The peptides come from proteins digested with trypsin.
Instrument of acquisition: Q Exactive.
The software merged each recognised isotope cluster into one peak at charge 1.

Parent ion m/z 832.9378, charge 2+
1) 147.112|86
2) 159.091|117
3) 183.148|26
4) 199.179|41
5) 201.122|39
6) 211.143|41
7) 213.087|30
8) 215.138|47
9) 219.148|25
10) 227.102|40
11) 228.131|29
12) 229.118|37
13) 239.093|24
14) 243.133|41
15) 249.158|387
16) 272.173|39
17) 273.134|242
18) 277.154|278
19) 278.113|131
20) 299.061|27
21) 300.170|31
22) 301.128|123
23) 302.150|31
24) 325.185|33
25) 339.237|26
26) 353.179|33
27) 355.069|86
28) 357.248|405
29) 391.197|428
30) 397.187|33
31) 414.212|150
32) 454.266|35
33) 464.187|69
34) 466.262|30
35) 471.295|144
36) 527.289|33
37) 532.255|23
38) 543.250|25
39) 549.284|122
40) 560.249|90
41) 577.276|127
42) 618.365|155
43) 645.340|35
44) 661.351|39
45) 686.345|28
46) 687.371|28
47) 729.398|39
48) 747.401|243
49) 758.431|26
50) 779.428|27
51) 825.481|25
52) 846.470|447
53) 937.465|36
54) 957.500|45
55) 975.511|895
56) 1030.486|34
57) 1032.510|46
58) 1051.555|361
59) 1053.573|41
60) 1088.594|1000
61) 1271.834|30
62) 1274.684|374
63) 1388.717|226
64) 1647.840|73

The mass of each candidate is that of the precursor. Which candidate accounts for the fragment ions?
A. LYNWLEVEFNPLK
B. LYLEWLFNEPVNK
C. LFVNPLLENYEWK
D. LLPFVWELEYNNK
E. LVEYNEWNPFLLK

The answer is A.

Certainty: near certain
Peak annotations: 147.112 (y1), 159.091 (imm(W)), 183.148 (PL-CO internal), 201.122 (EV-CO internal), 211.143 (PL internal), 215.138 (LE-CO internal), 229.118 (EV internal), 243.133 (LE internal), 249.158 (a2), 272.173 (WL-CO internal), 273.134 (NW-CO internal), 277.154 (b2), 278.113 (YN internal), 300.170 (WL internal), 301.128 (NW internal), 325.185 (NPL internal), 339.237 (y3-H2O), 357.248 (y3), 391.197 (b3), 414.212 (NWL internal), 454.266 (y4-NH3), 471.295 (y4), 549.284 (a4), 560.249 (b4-NH3), 577.276 (b4), 618.365 (y5), 686.345 (y11-NH3(2+)), 729.398 (y6-H2O), 747.401 (y6), 846.470 (y7), 957.500 (y8-H2O), 975.511 (y8), 1030.486 (b8-NH3), 1088.594 (y9), 1274.684 (y10), 1388.717 (y11)